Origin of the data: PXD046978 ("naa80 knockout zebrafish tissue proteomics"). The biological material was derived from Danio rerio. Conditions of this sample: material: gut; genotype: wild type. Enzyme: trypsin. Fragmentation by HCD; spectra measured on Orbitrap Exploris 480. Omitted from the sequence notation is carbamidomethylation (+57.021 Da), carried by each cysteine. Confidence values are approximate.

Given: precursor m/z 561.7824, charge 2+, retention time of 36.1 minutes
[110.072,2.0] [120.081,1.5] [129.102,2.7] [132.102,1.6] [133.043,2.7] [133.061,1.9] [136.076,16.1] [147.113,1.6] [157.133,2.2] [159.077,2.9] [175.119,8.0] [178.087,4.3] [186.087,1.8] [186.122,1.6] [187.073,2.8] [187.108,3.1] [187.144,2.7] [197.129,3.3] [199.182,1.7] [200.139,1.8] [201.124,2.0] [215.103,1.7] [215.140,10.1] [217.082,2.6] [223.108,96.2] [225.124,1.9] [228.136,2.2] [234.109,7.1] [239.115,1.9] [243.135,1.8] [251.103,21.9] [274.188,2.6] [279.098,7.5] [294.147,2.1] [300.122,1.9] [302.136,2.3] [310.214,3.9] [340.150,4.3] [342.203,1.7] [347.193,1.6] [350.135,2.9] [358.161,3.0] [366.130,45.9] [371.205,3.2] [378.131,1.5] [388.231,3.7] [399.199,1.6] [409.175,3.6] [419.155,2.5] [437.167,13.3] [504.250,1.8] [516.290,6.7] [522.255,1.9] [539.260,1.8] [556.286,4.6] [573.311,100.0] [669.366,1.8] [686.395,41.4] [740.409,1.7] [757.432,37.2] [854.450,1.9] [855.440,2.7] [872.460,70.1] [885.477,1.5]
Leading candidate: SYDAIGQNVR
Match confidence: 0.99
PTMs: none | Theoretical neutral mass: 1121.5465 Da | Bonds covered: 8 of 9 | From protein: Ependymin (epdl2, F1R8R9) | Organism: Danio rerio | Peptide ends: one end was not made by the enzyme | Residues whose order the peaks leave open: S1-Y2
Annotated peaks:
| m/z | ion |
|---|---|
| 175.12 | y1 |
| 274.19 | y2 |
| 388.23 | y3 |
| 516.29 | y4 |
| 573.31 | y5 |
| 686.40 | y6 |
| 757.43 | y7 |
| 872.46 | y8 |
| 251.10 | b2 |
| 366.13 | b3 |
| 437.17 | b4 |
| 371.21 | y3-17 |
| 556.29 | y5-17 |
| 669.37 | y6-17 |
| 740.41 | y7-17 |
| 854.45 | y8-18 |
| 855.44 | y8-17 |
| 419.16 | b4-18 |
| 223.11 | a2 |
| 409.18 | a4 |
| 159.08 | internal-DA-28 |
| 186.09 | internal-GQ |
| 187.07 | internal-DA |
| 279.10 | internal-YD |
| 350.14 | internal-YDA |
| 399.20 | internal-GQNV |
| 136.08 | Imm-Y |